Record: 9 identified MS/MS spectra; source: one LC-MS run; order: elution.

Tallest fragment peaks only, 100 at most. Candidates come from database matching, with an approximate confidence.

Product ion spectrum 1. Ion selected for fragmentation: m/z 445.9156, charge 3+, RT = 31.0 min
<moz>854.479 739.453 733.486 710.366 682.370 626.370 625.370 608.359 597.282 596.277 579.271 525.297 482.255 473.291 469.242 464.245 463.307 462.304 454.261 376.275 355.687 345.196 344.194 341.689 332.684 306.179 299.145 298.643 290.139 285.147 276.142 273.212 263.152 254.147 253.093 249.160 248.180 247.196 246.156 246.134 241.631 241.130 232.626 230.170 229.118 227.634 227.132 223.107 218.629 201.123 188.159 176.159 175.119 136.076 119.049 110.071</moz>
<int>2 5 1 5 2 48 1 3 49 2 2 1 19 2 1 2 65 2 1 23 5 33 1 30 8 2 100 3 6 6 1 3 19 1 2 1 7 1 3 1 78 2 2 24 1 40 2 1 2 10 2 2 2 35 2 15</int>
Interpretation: [TMT6plex]-N[Deamidated]HDIYSK[TMT6plex] (99%)
Chemical formula: C54[13C]8H96N12[15N]2O18
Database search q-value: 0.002
Species: Plasmodium falciparum
Matched peaks:
- y1, 376.275
- y2, 463.307
- y3, 626.370
- y4, 739.453
- y5, 854.479
- b1, 345.196
- b2, 482.255
- b2²⁺, 241.631
- b3, 597.282
- b3²⁺, 299.145
- b4, 710.366
- b4²⁺, 355.687
- y3-H2O, 608.359
- b2-H2O, 464.245
- b2-H2O²⁺, 232.626
- b3-H2O, 579.271
- b3-H2O²⁺, 290.139
- a2, 454.261
- a4, 682.370
- int. DI-CO, 201.123
- int. DI, 229.118
- int. HD, 253.093
- imm. H, 110.071
- imm. Y, 136.076
- intact tag, 230.170

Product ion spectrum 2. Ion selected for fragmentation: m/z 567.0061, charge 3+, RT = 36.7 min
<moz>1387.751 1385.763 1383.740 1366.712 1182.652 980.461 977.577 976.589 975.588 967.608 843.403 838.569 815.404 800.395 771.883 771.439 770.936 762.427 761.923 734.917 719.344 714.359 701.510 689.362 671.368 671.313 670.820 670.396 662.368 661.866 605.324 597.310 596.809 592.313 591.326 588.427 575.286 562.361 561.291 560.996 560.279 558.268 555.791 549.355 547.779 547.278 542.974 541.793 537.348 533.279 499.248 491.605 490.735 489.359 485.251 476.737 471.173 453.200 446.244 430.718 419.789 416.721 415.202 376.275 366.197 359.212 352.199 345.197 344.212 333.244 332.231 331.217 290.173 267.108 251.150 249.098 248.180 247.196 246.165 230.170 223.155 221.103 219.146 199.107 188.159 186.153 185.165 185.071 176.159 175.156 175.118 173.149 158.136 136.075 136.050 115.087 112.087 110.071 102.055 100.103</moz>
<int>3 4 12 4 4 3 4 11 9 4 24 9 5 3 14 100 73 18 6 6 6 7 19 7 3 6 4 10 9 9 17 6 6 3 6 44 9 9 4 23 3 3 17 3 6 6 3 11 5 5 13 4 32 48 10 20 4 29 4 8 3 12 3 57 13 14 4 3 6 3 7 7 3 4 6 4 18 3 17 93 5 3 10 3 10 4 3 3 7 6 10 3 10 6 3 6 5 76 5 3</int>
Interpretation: [TMT6plex]-ESEREHLVIK[TMT6plex] with an M+1 precursor (99%)
Chemical formula: C69[13C]8H130N18[15N]2O22
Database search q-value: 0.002
Matched peaks:
- y1, 376.275
- y2, 489.359
- y3, 588.427
- y4, 701.510
- y5, 838.569
- y5²⁺, 419.789
- y6, 967.608
- y7²⁺, 562.361
- y9²⁺, 670.396
- b1, 359.212
- b2, 446.244
- b3, 575.286
- b4²⁺, 366.197
- b5²⁺, 430.718
- b6²⁺, 499.248
- b7²⁺, 555.791
- b8²⁺, 605.324
- b9²⁺, 661.866
- b4-NH3, 714.359
- b5-NH3, 843.403
- b6-NH3, 980.461
- b6-NH3²⁺, 490.735
- b7-NH3²⁺, 547.278
- b8-NH3²⁺, 596.809
- a1, 331.217
- precursor-NH3³⁺, 560.996
- int. HL-CO, 223.155
- int. EH-H2O, 249.098
- int. HL, 251.150
- int. EH, 267.108
- imm. E, 102.055
- imm. H, 110.071
- imm. R-NH3, 112.087
- intact tag, 230.170
- b7-NH3²⁺ M+1, 547.779
- b8-NH3²⁺ M+1, 597.310
- b9²⁺ M+1, 662.368

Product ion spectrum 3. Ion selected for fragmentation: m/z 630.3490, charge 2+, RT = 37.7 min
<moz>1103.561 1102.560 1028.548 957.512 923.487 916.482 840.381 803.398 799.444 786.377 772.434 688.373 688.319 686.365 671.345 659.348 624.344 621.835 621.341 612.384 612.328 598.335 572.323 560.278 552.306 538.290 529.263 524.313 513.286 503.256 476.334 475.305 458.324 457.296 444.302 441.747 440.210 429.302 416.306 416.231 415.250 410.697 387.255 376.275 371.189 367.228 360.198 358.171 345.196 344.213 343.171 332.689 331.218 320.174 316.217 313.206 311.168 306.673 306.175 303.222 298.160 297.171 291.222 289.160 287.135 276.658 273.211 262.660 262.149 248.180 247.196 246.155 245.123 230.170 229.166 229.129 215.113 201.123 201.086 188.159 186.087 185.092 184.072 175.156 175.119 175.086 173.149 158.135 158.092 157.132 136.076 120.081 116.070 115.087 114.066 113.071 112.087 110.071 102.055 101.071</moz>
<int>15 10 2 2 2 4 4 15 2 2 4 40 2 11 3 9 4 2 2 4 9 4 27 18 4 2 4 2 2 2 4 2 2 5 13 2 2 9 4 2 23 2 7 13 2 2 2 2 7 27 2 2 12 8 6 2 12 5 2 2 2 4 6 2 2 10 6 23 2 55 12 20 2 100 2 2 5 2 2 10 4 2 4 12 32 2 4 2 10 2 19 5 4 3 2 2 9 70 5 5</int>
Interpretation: [TMT6plex]-NIN[Deamidated]NLTGAGR (99%)
Chemical formula: C49[13C]4H91N16[15N]O18
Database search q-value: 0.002
Species: Plasmodium falciparum
Matched peaks:
- y1, 175.119
- y4, 360.198
- y7, 688.373
- y8, 803.398
- y9, 916.482
- b1, 344.213
- b2, 457.296
- b3, 572.323
- b4, 686.365
- b5, 799.444
- b7, 957.512
- b8, 1028.548
- y1-NH3, 158.092
- y2-NH3, 215.113
- y4-NH3, 343.171
- y7-NH3, 671.345
- y8-NH3, 786.377
- a1, 316.217
- a2, 429.302
- precursor-H2O²⁺, 621.341
- precursor-NH3²⁺, 621.835
- int. GAG, 186.087
- int. TGAG, 287.135
- imm. R-NH3, 112.087
- intact tag, 230.170

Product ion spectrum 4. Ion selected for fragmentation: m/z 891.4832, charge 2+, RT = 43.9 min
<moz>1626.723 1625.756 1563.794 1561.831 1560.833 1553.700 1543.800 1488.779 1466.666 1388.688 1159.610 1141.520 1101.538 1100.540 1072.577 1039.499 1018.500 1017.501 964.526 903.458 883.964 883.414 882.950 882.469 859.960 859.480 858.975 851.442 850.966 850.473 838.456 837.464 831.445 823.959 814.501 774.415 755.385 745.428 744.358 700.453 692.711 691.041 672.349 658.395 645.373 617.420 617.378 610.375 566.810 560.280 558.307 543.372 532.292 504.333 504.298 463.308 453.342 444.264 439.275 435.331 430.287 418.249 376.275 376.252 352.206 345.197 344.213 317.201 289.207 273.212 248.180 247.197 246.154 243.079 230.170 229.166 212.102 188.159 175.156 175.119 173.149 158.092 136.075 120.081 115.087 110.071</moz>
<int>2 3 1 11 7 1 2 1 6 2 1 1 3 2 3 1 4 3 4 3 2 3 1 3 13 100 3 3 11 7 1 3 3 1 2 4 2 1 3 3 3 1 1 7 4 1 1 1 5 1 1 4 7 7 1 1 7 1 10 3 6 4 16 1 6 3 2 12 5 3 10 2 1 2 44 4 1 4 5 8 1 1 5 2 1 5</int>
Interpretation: [TMT6plex]-STNIEENM[Oxidation]IQK[TMT6plex] with an M+1 precursor (99%)
Chemical formula: C69[13C]8H131N17[15N]2O26S
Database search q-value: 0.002
Species: Plasmodium falciparum
Matched peaks:
- y1, 376.275
- y2, 504.333
- y3, 617.420
- b1, 317.201
- b2, 418.249
- b3, 532.292
- b4, 645.373
- b5, 774.415
- b6, 903.458
- b7, 1017.501
- y4-CH4SO, 700.453
- y5-CH4SO, 814.501
- y7-CH4SO, 1072.577
- y7-NH3²⁺, 560.280
- b8-CH4SO, 1100.540
- a1, 289.207
- a3, 504.298
- a4, 617.378
- precursor-CH4SO²⁺, 858.975
- precursor-NH3²⁺, 882.469
- intact tag, 230.170
- precursor-CH4SO²⁺ M+1, 859.480
- b7 M+1, 1018.500
- b8-CH4SO M+1, 1101.538

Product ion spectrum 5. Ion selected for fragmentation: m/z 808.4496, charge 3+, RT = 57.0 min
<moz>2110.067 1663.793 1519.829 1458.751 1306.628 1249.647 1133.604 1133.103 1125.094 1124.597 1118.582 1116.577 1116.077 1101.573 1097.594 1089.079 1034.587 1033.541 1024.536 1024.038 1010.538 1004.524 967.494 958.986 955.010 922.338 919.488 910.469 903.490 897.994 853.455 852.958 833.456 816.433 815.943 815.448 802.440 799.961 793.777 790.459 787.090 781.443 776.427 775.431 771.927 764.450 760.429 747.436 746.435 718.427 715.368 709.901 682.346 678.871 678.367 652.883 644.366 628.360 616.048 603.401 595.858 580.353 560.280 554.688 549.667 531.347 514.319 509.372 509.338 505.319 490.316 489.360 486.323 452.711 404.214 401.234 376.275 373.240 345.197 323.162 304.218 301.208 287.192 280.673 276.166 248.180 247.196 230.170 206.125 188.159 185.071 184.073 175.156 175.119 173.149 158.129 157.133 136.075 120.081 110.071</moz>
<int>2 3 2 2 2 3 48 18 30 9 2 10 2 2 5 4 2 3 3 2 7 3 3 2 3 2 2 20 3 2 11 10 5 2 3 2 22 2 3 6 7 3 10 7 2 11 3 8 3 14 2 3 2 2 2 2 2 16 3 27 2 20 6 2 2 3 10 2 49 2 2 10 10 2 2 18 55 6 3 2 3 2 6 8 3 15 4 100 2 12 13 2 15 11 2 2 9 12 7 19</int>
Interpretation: [TMT6plex]-GNINFQTNNK[TMT6plex]DDNIK[TMT6plex] with an M+1 precursor (99%)
Chemical formula: C96[13C]12H175N26[15N]3O33
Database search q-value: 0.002
Species: Plasmodium falciparum
Matched peaks:
- y1, 376.275
- y2, 489.360
- y3, 603.401
- y4, 718.427
- y5, 833.456
- y6²⁺, 595.858
- y7²⁺, 652.883
- y8²⁺, 709.901
- y9, 1519.829
- y9²⁺, 760.429
- y11²⁺, 897.994
- y12²⁺, 955.010
- b1, 287.192
- b2, 401.234
- b3, 514.319
- b4, 628.360
- b5, 775.431
- b6, 903.490
- b7, 1004.524
- b8, 1118.582
- b11²⁺, 852.958
- b12²⁺, 910.469
- b13²⁺, 967.494
- b14²⁺, 1024.038
- y5-H2O, 815.448
- y5-NH3, 816.433
- y7-NH3²⁺, 644.366
- y10-NH3²⁺, 815.943
- b13-NH3²⁺, 958.986
- a2, 373.240
- a3, 486.323
- a5, 747.436
- precursor-NH3³⁺, 802.440
- imm. F, 120.081
- intact tag, 230.170
- b11²⁺ M+1, 853.455
- b14²⁺ M+1, 1024.536

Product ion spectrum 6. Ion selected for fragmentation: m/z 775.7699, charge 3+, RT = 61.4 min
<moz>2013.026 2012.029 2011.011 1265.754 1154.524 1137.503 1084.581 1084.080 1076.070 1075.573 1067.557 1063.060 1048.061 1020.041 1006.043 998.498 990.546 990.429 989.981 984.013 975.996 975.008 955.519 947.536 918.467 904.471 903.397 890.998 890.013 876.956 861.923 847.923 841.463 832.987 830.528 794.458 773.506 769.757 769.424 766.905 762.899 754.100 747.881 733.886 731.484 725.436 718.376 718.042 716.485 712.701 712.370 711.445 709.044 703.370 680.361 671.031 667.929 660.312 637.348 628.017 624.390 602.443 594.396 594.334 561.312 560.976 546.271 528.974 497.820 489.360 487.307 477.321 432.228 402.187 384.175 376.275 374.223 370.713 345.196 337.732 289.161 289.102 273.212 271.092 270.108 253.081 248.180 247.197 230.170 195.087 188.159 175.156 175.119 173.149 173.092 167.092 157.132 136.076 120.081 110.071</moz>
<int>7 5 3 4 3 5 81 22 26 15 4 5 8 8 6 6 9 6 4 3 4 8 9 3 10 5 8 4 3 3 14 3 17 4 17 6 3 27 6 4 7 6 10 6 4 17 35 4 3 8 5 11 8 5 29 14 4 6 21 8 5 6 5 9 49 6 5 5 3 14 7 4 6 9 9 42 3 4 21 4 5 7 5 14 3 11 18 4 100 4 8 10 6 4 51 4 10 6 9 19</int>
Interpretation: [TMT6plex]-DSNNNESFK[TMT6plex]GGNILK[TMT6plex] with an M+1 precursor (99%)
Chemical formula: C92[13C]12H169N24[15N]3O32
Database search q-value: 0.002
Species: Plasmodium falciparum
Matched peaks:
- y1, 376.275
- y2, 489.360
- y3, 602.443
- y4, 716.485
- y5, 773.506
- y6, 830.528
- y7²⁺, 594.396
- y8²⁺, 667.929
- y9²⁺, 711.445
- y11²⁺, 832.987
- y12²⁺, 890.013
- y14²⁺, 990.546
- b1, 345.196
- b2, 432.228
- b3, 546.271
- b4, 660.312
- b6, 903.397
- b7, 990.429
- b8, 1137.503
- b9²⁺, 747.881
- b12²⁺, 861.923
- b13²⁺, 918.467
- b14²⁺, 975.008
- precursor-H2O³⁺, 769.424
- precursor-NH3³⁺, 769.757
- imm. F, 120.081
- intact tag, 230.170

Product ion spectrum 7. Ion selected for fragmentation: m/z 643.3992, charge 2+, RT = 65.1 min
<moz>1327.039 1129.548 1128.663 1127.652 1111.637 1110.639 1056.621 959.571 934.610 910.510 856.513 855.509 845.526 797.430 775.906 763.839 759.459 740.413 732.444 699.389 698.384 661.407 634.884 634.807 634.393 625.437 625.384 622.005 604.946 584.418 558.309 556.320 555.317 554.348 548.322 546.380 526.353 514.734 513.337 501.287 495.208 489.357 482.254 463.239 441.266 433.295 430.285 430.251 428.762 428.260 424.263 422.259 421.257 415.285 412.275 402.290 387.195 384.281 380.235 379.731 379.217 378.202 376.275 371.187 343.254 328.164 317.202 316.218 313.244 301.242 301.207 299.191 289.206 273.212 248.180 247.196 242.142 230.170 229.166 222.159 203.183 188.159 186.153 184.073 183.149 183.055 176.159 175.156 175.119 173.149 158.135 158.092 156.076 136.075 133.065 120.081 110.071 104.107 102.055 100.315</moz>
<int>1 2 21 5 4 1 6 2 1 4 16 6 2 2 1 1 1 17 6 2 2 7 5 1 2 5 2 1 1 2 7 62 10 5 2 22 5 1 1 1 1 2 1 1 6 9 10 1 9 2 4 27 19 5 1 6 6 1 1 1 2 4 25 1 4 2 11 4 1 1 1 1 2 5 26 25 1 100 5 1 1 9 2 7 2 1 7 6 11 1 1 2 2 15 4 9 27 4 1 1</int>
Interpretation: [TMT6plex]-PNLADGLK[TMT6plex] (99%)
Chemical formula: C52[13C]8H102N12[15N]2O16
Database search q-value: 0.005
Species: Plasmodium falciparum
Matched peaks:
- y1, 376.275
- y2, 489.357
- y3, 546.380
- y4, 661.407
- y5, 732.444
- y6, 845.526
- y7, 959.571
- b2, 441.266
- b3, 554.348
- b4, 625.384
- b5, 740.413
- b6, 797.430
- b7, 910.510
- a3, 526.353
- precursor-H2O²⁺, 634.393
- precursor-NH3²⁺, 634.884
- intact tag, 230.170

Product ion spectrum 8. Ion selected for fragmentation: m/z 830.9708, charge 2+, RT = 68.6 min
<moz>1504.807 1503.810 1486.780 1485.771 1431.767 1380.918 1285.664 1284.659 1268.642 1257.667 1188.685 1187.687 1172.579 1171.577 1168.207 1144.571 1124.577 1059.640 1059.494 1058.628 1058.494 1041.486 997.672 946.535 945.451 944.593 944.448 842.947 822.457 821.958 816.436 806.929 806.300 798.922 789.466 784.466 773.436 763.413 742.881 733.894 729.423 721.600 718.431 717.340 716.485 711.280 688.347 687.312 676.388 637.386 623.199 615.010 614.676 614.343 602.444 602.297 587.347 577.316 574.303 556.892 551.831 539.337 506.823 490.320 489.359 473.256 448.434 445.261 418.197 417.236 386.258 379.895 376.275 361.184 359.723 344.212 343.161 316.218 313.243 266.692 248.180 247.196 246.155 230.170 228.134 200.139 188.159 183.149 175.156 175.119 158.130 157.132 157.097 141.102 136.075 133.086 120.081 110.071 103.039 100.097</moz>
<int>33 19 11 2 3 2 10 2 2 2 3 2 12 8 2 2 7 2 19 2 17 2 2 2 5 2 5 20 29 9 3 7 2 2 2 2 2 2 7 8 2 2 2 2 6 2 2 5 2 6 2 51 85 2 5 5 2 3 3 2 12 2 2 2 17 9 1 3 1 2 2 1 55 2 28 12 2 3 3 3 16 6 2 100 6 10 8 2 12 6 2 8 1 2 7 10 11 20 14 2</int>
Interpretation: [TMT6plex]-NEENDLNIIK[TMT6plex] with an M+1 precursor (99%)
Chemical formula: C66[13C]8H124N16[15N]2O24
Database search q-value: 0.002
Species: Plasmodium falciparum
Matched peaks:
- y1, 376.275
- y2, 489.359
- y3, 602.444
- y4, 716.485
- y6, 944.593
- y8, 1187.687
- b1, 344.212
- b2, 473.256
- b3, 602.297
- b6, 944.448
- b7, 1058.494
- b8, 1171.577
- b9, 1284.659
- a1, 316.218
- a2, 445.261
- a3, 574.303
- precursor-NH3²⁺, 821.958
- intact tag, 230.170
- precursor-NH3²⁺ M+1, 822.457
- b6 M+1, 945.451
- b7 M+1, 1059.494
- b8 M+1, 1172.579
- y8 M+1, 1188.685
- b9 M+1, 1285.664

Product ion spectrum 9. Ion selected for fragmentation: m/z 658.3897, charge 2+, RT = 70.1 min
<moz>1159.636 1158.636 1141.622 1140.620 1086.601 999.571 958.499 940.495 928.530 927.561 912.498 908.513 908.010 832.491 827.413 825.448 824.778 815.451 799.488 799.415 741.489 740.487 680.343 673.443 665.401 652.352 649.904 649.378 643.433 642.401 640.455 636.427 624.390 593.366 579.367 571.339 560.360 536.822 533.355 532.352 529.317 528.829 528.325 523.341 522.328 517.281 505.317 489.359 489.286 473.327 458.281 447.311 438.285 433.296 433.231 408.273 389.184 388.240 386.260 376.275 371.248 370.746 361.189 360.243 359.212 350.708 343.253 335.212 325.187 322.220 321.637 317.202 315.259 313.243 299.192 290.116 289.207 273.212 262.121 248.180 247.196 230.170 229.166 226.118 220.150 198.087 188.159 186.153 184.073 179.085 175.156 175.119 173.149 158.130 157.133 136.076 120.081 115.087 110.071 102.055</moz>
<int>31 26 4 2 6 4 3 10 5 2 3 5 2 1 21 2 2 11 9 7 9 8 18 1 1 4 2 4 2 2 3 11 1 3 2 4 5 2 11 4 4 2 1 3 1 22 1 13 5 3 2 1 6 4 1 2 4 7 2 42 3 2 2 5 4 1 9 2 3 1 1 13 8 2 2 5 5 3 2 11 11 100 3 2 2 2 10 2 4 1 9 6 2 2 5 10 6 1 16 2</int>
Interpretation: [TMT6plex]-SAEYFIK[TMT6plex] (99%)
Chemical formula: C57[13C]8H100N10[15N]2O16
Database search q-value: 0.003
Species: Plasmodium falciparum
Matched peaks:
- y1, 376.275
- y2, 489.359
- y3, 636.427
- y4, 799.488
- y5, 928.530
- y6, 999.571
- b1, 317.202
- b2, 388.240
- b3, 517.281
- b4, 680.343
- b5, 827.413
- b6, 940.495
- a1, 289.207
- a2, 360.243
- a3, 489.286
- a4, 652.352
- a5, 799.415
- a6, 912.498
- precursor-H2O²⁺, 649.378
- imm. E, 102.055
- imm. F, 120.081
- imm. Y, 136.076
- intact tag, 230.170

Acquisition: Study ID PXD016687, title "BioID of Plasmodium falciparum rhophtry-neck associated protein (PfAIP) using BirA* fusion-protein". Organism(s): Plasmodium falciparum. Sample conditions: material: schizont-infected erythrocytes; genotype: PfAIP-2xFKBP-GFP with mCherry-FRB-BirA* ligase; extract: streptavidin enrichment of biotinylated proteins; method: TMT labelling, nanoLC-MS/MS Q Exactive Plus, positive DDA; mixed samples: rapalog-treated and untreated. Peptides were generated by digestion with trypsin.